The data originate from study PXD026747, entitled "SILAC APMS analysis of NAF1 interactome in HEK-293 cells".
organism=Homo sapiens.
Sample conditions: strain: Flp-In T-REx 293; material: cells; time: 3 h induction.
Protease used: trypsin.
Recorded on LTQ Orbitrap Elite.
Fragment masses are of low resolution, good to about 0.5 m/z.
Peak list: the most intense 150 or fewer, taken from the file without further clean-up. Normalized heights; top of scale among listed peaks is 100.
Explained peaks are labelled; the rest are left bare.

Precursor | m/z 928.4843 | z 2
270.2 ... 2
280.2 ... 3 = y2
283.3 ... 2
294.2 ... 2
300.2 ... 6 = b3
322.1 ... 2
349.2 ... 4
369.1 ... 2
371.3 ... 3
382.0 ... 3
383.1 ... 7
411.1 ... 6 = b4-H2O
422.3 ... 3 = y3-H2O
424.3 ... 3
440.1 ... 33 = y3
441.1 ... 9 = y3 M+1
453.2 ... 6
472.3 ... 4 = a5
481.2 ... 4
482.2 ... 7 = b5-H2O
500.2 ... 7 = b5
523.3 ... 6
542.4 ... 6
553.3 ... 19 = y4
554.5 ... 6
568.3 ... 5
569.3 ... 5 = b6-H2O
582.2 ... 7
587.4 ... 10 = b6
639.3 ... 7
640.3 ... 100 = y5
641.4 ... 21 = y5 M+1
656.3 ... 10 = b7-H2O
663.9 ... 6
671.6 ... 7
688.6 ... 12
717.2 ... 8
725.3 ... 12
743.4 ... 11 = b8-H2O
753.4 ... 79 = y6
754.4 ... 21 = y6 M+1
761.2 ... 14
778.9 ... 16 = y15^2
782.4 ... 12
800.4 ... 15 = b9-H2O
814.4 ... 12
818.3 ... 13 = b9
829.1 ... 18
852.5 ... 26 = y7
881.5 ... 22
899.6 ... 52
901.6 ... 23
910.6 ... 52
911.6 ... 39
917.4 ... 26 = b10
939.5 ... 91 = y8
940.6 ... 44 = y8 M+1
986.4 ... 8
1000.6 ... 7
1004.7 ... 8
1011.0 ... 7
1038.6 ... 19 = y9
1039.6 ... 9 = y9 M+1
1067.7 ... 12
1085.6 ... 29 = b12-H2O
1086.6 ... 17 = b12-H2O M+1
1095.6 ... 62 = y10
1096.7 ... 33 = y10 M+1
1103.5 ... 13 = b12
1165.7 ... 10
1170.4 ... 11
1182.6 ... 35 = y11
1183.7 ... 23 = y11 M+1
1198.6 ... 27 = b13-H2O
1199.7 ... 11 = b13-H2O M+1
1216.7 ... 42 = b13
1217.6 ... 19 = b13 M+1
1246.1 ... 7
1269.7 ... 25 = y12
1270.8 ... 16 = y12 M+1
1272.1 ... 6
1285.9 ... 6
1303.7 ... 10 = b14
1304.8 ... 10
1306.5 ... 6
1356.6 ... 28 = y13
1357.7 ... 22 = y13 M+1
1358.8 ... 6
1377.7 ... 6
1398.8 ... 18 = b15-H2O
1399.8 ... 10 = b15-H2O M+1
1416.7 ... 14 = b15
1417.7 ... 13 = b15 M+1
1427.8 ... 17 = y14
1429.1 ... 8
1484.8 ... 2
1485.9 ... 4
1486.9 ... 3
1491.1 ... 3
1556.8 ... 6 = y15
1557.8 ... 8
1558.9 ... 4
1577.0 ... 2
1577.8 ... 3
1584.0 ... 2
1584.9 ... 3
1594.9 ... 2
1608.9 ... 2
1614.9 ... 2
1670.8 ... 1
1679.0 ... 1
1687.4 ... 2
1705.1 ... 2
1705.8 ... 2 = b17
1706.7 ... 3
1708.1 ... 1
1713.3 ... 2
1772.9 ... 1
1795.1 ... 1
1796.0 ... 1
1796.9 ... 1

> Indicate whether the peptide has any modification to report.
The answer is yes: carbamidomethylation on C16 and a SILAC label on K18.

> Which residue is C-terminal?
That is lysine (K).

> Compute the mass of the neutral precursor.
A neutral mass of 1854.954 Da follows from (m/z − 1.00728) × 2.

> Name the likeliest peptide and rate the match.
SLVEASSSGVSVLSLC(cam)EK(+4)
Confidence: 0.99
Other candidates: none found

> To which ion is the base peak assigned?
At m/z 640.3: y5, corresponding to the last 5 residues (SLCEK), charge 1+.

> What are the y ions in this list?
y2, y3, y4, y5, y6, y7, y8, y9, y10, y11, y12, y13, y14 and y15.

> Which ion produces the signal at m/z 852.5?
m/z 852.5: y7, the last 7 residues (VLSLCEK), charge 1+.